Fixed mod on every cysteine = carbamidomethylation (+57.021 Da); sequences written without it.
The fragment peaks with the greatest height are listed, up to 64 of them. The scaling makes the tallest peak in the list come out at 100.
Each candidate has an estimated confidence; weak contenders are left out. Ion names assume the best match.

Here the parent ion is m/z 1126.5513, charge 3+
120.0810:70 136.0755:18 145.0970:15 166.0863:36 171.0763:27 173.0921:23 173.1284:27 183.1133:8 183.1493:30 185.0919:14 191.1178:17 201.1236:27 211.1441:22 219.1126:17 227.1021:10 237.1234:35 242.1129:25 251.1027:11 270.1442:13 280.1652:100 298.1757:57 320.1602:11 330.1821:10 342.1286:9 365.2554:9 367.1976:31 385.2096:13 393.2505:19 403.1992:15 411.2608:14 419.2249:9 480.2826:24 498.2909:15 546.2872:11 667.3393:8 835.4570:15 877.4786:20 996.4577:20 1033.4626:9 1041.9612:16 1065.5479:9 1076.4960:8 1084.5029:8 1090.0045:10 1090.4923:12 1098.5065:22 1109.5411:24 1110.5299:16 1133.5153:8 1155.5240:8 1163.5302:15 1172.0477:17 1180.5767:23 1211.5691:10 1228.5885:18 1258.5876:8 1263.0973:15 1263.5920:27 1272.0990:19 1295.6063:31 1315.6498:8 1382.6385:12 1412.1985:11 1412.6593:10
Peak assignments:
280.1652  internal LSP-18
120.0810  immonium F
298.1757  internal LSP
166.0863  y1
237.1234  y2
1295.6063  b11
183.1493  internal PL-28
201.1236  internal LS
173.1284  internal LS-28
1263.5920  b22-17^2+
1109.5411  b9
1180.5767  b10
173.0921  internal AT
1098.5065  b19^2+
211.1441  internal PL
996.4577  b8
1272.0990  b22^2+
136.0755  immonium Y
1228.5885  b21^2+
219.1126  b2
191.1178  a2
1172.0477  b20^2+
1041.9612  b18^2+
498.2909  internal PLSIS
145.0970  internal AT-28
403.1992  b4-18
835.4570  y8
1263.0973  b22-18^2+
411.2608  internal LSPL
185.0919  internal SP
385.2096  internal SPLS
1382.6385  b12
320.1602  b3
183.1133  internal LS-18
1315.6498  y24-17^2+
Proposed sequence: FATTFYQHLADSKNDNDNIFLSPLSISTAF
Match confidence: highly likely, 90%
Modifications: none
Theoretical neutral mass: 3376.6252 Da
Precursor mass error: +2.0 ppm
Explained intensity: 69%
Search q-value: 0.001
Neutral mass: 3376.632 Da
Termini: one end was not made by the enzyme
Order not shown by the fragments: F1-A2, T4-H8, K13-N18, P23-T28

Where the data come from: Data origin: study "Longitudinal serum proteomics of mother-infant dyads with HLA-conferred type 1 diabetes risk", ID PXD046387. The sample comes from Homo sapiens. Experimental condition: material: cord blood serum; clinical group: HLA-conferred type 1 diabetes risk; time: birth. Protein digestion was performed with trypsin. Instrument: Q Exactive HF (fragmentation by HCD).